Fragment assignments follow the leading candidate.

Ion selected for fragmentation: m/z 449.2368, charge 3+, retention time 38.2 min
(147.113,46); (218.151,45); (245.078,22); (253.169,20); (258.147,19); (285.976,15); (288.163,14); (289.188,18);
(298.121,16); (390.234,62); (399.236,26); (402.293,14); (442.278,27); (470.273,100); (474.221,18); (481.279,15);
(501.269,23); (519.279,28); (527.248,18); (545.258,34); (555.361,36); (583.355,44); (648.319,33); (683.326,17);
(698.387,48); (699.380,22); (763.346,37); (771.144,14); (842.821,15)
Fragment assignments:
mz,ion
147.113,y1
218.151,y2
289.188,y3
390.234,y4
519.279,y5
648.319,y6
763.346,y7
399.236,b3
470.273,b4
583.355,b5
698.387,b6
501.269,y5-H2O
253.169,b2-NH3
442.278,a4
555.361,a5
245.078,int DE
Putative peptide: LREALDEETAAK, confident
Mods: none | Formula: C56H96N16O22 | Monoisotopic mass: 1344.6885 Da | Error: +0.0 ppm | Intensity explained: 73% | Bonds covered: 9 of 11 | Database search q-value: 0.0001 | Taxon: Mus musculus | Order not shown by the fragments: L1-E3

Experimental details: The sample under study is from Mus musculus. The enzyme used for digestion was trypsin. Recorded with HCD fragmentation (instrument: Orbitrap Exploris 480).